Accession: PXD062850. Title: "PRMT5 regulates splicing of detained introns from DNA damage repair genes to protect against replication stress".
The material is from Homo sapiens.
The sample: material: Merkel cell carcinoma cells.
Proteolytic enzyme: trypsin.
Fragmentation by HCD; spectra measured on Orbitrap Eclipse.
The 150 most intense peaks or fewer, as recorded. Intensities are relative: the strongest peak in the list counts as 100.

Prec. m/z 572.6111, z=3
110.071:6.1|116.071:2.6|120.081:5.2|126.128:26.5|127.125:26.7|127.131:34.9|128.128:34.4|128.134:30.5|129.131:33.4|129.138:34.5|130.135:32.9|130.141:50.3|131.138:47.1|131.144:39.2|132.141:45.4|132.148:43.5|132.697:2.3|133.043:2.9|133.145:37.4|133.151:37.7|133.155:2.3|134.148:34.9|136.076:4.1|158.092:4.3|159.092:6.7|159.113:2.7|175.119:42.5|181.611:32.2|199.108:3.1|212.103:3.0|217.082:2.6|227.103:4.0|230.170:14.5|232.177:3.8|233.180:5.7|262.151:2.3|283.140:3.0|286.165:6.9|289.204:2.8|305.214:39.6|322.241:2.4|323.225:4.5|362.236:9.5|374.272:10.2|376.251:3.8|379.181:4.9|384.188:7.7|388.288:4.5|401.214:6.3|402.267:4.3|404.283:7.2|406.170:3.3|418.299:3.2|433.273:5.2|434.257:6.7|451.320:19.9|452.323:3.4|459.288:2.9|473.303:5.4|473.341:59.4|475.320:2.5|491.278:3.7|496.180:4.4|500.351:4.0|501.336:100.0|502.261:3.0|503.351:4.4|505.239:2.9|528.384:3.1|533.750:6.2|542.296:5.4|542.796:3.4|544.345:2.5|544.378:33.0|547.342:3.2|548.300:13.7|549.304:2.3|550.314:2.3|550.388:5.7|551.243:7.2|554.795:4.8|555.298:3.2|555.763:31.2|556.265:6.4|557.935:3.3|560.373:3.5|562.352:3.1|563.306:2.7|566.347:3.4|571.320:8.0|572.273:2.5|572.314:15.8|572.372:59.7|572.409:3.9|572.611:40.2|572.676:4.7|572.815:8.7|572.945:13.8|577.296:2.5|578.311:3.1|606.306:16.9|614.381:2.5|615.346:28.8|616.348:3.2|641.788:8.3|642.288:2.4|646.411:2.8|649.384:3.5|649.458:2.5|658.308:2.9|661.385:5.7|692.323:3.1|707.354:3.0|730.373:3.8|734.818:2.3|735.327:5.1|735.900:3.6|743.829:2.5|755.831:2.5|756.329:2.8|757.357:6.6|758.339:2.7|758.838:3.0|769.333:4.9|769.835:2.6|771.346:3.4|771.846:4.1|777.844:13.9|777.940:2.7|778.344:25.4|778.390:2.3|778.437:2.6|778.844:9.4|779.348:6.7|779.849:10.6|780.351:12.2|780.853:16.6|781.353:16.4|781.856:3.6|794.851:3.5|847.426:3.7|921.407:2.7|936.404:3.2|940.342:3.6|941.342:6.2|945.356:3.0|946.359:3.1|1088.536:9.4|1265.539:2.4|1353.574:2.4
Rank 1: (tmtpro)-EGDTAWDLTPER with a sodium ion in place of a proton (+21.982 Da) (unlocalised) - fairly high, 90%
Protein's organism: Homo sapiens
Observed mass: 1714.811 Da
Peak labels:
reporter: 126.128
reporter: 127.125
reporter: 127.131
reporter: 128.128
reporter: 128.134
reporter: 129.131
reporter: 129.138
reporter: 130.135
reporter: 130.141
reporter: 131.138
reporter: 131.144
reporter: 132.141
reporter: 132.148
reporter: 133.145
reporter: 133.151
reporter: 133.155
reporter: 134.148
y1-NH3: 158.092
imm W: 159.092
y1: 175.119
tag ion: 305.214
y3-NH3: 384.188
y3: 401.214
b1: 434.257
b2: 491.278
TAWD(na) internal: 496.180
y4: 502.261
y8^2: 505.239
y9^2: 555.763
y9^2 isotope: 556.265
p^3: 572.611
p^3 isotope: 572.945
a3: 578.311
b3: 606.306
y5: 615.346
y5 isotope: 616.348
y11^2: 641.788
y11^2 isotope: 642.288
b4: 707.354
y6-NH3: 735.327
b5: 778.390
y7-NH3: 921.407
y11-NH3: 1265.539